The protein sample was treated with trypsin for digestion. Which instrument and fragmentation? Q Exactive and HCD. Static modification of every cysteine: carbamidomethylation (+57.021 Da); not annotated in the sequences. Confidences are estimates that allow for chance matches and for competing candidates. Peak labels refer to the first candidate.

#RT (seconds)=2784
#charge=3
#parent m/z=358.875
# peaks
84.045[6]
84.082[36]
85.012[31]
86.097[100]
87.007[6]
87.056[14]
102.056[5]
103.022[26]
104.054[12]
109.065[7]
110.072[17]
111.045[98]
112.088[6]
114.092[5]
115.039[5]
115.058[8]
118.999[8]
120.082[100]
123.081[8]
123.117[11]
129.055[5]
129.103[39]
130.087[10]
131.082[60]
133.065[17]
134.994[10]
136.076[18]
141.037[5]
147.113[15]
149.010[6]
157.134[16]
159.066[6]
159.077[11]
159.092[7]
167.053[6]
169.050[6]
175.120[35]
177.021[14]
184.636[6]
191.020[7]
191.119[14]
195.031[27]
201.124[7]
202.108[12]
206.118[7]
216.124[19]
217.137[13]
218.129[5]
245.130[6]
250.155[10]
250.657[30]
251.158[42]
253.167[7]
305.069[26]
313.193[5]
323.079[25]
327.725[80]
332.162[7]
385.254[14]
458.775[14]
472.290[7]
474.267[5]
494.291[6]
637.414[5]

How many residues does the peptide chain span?
9 residues in total.

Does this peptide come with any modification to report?
No modification to report.

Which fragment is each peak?
175.120 = y1 +R, 385.254 = y3 +PI, 327.725 = y5^2 +LR, 458.775 = y7^2 +FD, 494.291 = y8^2 +A, 159.077 = b2 +SA, 637.414 = y5-NH3, 131.082 = a2, 86.097 = imm(L/I), 112.088 = imm(R-NH3), 120.082 = imm(F)

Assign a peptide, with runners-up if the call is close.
{"SAFDLRPIR": "95%"}

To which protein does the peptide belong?
GmrSD restriction endonucleases N-terminal domain-containing protein (kuste4422, Q1Q598, Kuenenia stuttgartiensis), residues 177 to 185.

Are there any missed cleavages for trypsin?
Zero.